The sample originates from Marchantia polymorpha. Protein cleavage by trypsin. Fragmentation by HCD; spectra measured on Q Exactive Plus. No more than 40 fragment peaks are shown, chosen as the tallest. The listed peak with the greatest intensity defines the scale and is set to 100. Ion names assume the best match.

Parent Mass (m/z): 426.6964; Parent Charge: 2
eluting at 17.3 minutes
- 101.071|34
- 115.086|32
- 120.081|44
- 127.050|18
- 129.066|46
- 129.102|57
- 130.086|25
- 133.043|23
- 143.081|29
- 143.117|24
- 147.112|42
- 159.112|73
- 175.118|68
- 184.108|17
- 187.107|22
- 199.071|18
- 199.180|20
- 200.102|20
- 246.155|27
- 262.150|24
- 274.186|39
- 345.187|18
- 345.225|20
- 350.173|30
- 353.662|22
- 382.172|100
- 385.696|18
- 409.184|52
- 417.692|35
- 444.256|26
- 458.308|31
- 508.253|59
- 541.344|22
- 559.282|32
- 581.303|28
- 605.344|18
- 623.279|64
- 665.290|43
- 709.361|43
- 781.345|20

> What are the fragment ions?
{"y1 +R": 175.118, "y2 +S": 262.150, "y3 +M(+15.99)": 409.184, "y4 +V": 508.253, "y5 +D": 623.279, "y7 +GT": 781.345, "b2 +AG": 129.066, "y3-CH4SO": 345.187, "y4-CH4SO": 444.256, "y5-CH4SO": 559.282, "y6-H2O++": 353.662, "y7-H2O++": 382.172, "a2": 101.071, "parent-H2O++": 417.692}

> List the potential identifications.
AGTDVM(+15.99)SR [very strong]

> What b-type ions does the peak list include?
b2.

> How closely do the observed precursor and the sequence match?
m/z calculated: 426.6976. Resulting error: -2.9 ppm.